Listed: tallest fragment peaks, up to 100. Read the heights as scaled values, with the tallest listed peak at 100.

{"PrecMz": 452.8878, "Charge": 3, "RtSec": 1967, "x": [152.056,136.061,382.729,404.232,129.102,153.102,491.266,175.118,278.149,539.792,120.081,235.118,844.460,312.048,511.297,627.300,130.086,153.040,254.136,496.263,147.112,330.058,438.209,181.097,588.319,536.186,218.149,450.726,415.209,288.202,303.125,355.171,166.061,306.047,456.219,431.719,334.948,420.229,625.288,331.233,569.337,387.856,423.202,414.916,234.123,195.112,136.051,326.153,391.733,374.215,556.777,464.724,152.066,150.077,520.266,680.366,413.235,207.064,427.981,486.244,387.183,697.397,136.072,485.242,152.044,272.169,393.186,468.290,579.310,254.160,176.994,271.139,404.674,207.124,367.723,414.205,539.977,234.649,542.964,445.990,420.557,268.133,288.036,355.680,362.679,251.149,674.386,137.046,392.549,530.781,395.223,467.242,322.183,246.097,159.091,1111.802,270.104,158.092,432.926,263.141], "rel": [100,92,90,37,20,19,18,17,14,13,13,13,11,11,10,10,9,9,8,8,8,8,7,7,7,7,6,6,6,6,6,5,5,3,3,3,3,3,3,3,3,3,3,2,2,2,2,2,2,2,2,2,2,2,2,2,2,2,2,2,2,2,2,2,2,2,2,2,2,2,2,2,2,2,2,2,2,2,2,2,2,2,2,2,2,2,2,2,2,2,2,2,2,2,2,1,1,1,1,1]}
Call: T[+79.9663]PPHFQTHLAK - confident, 99%
Mods: phosphorylation on T1 | Molecular formula: C59H90N17O18P | Theoretical neutral mass: 1355.6387 Da | Error: +2.1 ppm | Bonds covered: 10 of 10 | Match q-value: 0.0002 | Protein: Kinesin-like protein KIF15 (KIF15, Q9NS87) | Protein's organism: Homo sapiens | Observed mass: 1355.642 Da
Peaks accounted for:
129.102 y1-18
491.266 y8^2
278.149 b3-98
539.792 y9^2
120.081 imm(F)
844.460 y7
130.086 y1-17
147.112 y1
181.097 b2-98
588.319 y10^2
218.149 y2
415.209 b4-98
420.229 precursor-98^3
331.233 y3
569.337 y5
464.724 b8-98^2
680.366 y6-17
697.397 y6
468.290 y4
579.310 y10-18^2
234.649 y4^2
392.549 y10^3
530.781 y9-18^2

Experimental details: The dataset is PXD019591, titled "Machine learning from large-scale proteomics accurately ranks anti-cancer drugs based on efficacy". Sampled organism(s): Homo sapiens. Conditions of this sample: material: cancer cell line. Proteins were digested with trypsin. MS2 spectra: HCD, acquired on Q Exactive Plus.